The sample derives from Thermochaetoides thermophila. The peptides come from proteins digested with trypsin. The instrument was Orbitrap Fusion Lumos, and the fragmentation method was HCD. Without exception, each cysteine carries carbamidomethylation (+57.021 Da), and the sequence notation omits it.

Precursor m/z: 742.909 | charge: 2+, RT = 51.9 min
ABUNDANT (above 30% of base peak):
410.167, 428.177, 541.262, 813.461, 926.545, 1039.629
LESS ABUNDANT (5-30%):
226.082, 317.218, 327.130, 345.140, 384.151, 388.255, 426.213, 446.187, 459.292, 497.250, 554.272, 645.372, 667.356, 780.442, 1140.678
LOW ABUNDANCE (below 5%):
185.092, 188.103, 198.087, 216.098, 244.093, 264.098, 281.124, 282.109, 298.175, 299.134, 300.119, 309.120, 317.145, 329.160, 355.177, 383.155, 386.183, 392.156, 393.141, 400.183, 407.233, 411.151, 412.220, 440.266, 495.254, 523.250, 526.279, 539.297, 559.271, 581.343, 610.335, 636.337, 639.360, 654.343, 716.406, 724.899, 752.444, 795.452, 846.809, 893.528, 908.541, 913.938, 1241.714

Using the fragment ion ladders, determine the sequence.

Precursor m/z = 742.909, charge = 2+, neutral mass = 1483.803 Da.

y ladder from the C-terminus, baseline water + proton = 19.018:
y ion 317.218: +298.200 = residues left unassigned
y ion 388.255: +71.037 = A
y ion 459.292: +71.037 = A
y ion 645.372: +186.080 = W
y ion 716.406: +71.034 = A
y ion 813.461: +97.055 = P
y ion 926.545: +113.084 = L/I
y ion 1039.629: +113.084 = L/I
y ion 1140.678: +101.049 = T
y ion 1241.714: +101.036 = T
The whole peptide (MH+) lies 243.10 above the last y ion, matching perhaps D + Q, or E + N, or G + W (order unknown)

b ions read from the N-terminal end; the starting point is a proton (1.007):
b2 244.093: +243.086 = perhaps D + Q, or E + N, or G + W (order unknown)
b3 345.140: +101.047 = T
b4 446.187: +101.047 = T
b5 559.271: +113.084 = L/I

What the steps support is [243.086 Da]TTLLPAWAA[298.200 Da]; they leave the rest open. L = Leu or Ile.

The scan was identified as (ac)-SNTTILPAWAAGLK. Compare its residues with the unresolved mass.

(ac)-SN accounts for the 243.086 gap (calc. 243.086).
GLK accounts for the 298.200 gap (calc. 298.200).
Its calculated mass is 1483.803 Da, and the precursor gives 1483.803.

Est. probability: 99%
Fragment ions:
mz,ion
216.10,a2
226.08,b2-H2O
244.09,b2
317.15,a3
317.22,y3
327.13,b3-H2O
329.16,AWA internal
345.14,b3
355.18,PAW internal
386.18,WAAG internal
388.26,y4
407.23,y8++
426.21,PAWA internal
428.18,b4-H2O
446.19,b4
459.29,y5
497.25,PAWAA internal
541.26,b5-H2O
554.27,PAWAAG internal
559.27,b5
645.37,y6
654.34,b6-H2O
716.41,y7
813.46,y8
926.55,y9
1039.63,y10
1140.68,y11
1241.71,y12